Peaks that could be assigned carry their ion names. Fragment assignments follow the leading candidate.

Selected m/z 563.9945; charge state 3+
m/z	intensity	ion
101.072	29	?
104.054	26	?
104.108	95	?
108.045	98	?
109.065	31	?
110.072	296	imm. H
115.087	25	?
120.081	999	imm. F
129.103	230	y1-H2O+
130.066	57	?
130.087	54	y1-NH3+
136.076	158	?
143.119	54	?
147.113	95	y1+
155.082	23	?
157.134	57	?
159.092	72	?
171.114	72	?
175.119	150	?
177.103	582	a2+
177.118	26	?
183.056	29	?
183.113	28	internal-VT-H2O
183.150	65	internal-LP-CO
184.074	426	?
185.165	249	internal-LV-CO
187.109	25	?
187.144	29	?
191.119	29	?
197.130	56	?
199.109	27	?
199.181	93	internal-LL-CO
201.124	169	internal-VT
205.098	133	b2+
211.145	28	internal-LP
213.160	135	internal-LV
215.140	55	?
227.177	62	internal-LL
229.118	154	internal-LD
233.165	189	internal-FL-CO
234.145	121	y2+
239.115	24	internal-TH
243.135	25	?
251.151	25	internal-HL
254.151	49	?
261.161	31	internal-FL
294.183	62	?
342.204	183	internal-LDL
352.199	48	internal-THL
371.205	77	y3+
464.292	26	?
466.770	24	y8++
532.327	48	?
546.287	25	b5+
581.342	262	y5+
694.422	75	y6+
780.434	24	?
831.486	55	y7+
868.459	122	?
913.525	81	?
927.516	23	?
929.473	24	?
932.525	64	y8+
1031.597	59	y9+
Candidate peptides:
  GFLDLLVTHLPLHSK	high
Chemical formula: C80H128N20O20; Theoretical neutral mass: 1688.9614 Da; Precursor mass error: +0.2 ppm; Explained intensity: 68%; Source protein: Dopey domain-containing protein (NCU09219, Q7S3A1)

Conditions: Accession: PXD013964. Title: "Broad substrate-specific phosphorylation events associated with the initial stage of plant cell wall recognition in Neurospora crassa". The biological source of the sample is Neurospora crassa. Conditions of this sample: strain: FGSC 2489; genotype: wild type; medium: Vogel's salts, pre-grown on 2% sucrose; treatment: D-xylose; dose: 2 mM; time: 2 minute. Enzymatic digestion was performed using trypsin. Measured on Q Exactive.